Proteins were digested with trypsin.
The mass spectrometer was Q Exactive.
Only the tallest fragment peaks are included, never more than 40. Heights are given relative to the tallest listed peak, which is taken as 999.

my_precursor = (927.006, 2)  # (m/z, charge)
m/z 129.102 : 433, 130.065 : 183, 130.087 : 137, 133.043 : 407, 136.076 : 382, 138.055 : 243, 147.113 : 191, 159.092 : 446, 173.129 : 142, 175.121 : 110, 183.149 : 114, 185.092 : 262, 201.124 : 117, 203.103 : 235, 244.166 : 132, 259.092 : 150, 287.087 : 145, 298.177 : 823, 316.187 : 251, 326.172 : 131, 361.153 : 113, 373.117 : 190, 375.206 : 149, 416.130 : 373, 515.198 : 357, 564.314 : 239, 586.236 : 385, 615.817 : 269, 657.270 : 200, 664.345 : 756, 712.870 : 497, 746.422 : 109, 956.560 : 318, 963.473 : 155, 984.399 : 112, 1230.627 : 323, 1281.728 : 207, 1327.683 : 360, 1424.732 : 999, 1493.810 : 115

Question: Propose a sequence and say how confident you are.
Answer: TTILPPPAVFHDFIER
Confidence: 0.99

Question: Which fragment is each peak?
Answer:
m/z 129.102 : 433 none, 130.065 : 183 none, 130.087 : 137 none, 133.043 : 407 none, 136.076 : 382 none, 138.055 : 243 none, 147.113 : 191 none, 159.092 : 446 none, 173.129 : 142 none, 175.121 : 110 y1, 183.149 : 114 none, 185.092 : 262 b2-H2O, 201.124 : 117 none, 203.103 : 235 b2, 244.166 : 132 none, 259.092 : 150 none, 287.087 : 145 none, 298.177 : 823 b3-H2O, 316.187 : 251 b3, 326.172 : 131 none, 361.153 : 113 none, 373.117 : 190 none, 375.206 : 149 none, 416.130 : 373 none, 515.198 : 357 none, 564.314 : 239 y4, 586.236 : 385 none, 615.817 : 269 y10^2+, 657.270 : 200 none, 664.345 : 756 y11^2+, 712.870 : 497 y12^2+, 746.422 : 109 none, 956.560 : 318 none, 963.473 : 155 y7, 984.399 : 112 none, 1230.627 : 323 y10, 1281.728 : 207 none, 1327.683 : 360 y11, 1424.732 : 999 y12, 1493.810 : 115 none

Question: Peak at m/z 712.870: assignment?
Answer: m/z 712.870, ion y12^2+, the last 12 residues (PPPAVFHDFIER), charge 2+.